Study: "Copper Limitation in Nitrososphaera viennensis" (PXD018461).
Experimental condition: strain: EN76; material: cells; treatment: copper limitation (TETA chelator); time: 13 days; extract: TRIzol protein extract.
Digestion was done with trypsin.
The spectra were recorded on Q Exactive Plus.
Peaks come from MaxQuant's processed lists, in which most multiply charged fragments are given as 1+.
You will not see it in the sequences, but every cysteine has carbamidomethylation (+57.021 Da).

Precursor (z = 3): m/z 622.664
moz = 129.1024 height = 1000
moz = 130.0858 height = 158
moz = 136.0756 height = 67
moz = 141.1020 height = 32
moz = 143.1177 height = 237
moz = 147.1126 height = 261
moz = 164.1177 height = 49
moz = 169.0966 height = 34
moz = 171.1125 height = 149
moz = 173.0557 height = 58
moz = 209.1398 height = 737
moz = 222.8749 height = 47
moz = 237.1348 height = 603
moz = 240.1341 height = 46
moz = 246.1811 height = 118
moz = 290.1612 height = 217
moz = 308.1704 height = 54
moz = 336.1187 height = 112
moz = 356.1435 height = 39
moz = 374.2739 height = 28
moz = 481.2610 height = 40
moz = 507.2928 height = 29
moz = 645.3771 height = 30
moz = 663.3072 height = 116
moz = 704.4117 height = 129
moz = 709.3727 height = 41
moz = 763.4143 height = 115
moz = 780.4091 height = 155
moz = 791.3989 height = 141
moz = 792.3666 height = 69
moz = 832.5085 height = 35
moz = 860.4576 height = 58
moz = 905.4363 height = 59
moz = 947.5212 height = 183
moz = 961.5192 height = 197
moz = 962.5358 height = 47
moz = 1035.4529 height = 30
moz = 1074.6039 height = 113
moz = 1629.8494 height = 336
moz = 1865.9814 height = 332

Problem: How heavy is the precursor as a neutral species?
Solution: 1864.970 Da, the result of (m/z minus 1.00728) times 3.

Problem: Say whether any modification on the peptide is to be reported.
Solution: No modifications to list.

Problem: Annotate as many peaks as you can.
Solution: y1-H2O 129.1024, y1-NH3 130.0858, AP-CO internal 141.1020, VA-CO internal 143.1177, y1 147.1126, AP internal 169.0966, VA internal 171.1125, a2 209.1398, b2 237.1348, y2 246.1811, b3-H2O 290.1612, b3 308.1704, PEE internal 356.1435, y3 374.2739, b6 663.3072, y6 704.4117, y7 832.5085, b8 905.4363, y14 1629.8494, parent 1865.9814

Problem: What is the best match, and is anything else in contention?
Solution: HVAPEEELEKMAQKVK
Probability correct: 99%

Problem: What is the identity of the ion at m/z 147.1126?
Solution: m/z 147.1126 is y1: the last residue (K), charge 1+.

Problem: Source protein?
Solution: Putative histidine triad protein (NVIE_004710, A0A060HN65), residues 120 to 135.

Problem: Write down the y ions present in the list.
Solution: y1, y2, y3, y6, y7 and y14.

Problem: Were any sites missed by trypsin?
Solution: 2, on the C-terminal side of K10 and K14.